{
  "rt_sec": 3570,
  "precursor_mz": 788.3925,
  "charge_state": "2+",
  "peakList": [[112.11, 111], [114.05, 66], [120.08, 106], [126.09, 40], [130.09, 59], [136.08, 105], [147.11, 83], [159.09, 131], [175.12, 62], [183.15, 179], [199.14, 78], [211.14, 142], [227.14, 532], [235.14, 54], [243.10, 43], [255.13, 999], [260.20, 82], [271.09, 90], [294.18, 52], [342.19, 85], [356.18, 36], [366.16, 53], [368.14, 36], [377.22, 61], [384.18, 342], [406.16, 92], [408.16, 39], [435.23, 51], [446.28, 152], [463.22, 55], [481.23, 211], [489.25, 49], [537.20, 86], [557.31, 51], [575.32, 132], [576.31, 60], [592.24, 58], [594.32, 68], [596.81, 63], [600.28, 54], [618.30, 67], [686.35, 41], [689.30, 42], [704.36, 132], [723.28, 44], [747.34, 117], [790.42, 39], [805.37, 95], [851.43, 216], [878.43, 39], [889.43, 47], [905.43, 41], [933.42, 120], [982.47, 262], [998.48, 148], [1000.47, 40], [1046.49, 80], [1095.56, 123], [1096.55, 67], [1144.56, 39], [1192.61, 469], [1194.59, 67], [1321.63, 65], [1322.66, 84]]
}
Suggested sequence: [+26.0157]-IDEPLMFEEWIK - 85%
Modifications: an acetaldehyde adduct on the N-terminus; Calculated monoisotopic mass: 1574.7691 Da; Precursor error: +0.9 ppm; Matched intensity: 73%; Cleavages seen: 10 of 11; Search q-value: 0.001; Residues the ladder does not order: I1-D2
Fragment annotation: a(1) = 112.11, imm F = 120.08, y(1)-NH3 = 130.09, y(1) = 147.11, imm W = 159.09, int PL-CO = 183.15, int PL = 211.14, a(2) = 227.14, b(2) = 255.13, y(2) = 260.20, int PLM = 342.19, a(3) = 356.18, b(3)-H2O = 366.16, b(3) = 384.18, int FEE = 406.16, y(3) = 446.28, b(4)-H2O = 463.22, b(4) = 481.23, int PLMF = 489.25, int MFEE = 537.20, y(4)-H2O = 557.31, y(4) = 575.32, int FEEW = 592.24, b(5) = 594.32, y(9)++ = 596.81, int PLMFE = 618.30, y(5)-H2O = 686.35, y(5) = 704.36, int PLMFEE = 747.34, y(6) = 851.43, y(7) = 982.47, y(8) = 1095.56, y(9) = 1192.61

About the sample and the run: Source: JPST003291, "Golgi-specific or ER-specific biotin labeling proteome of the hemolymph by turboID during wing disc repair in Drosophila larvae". The analysed material came from Drosophila melanogaster. Sample conditions: material: larval hemolymph; genotype: fat body Mgat2-V5-TurboID (Golgi-targeted); treatment: wing disc ablation. The proteins were cleaved with trypsin. Spectra from Q Exactive, fragmentation method HCD.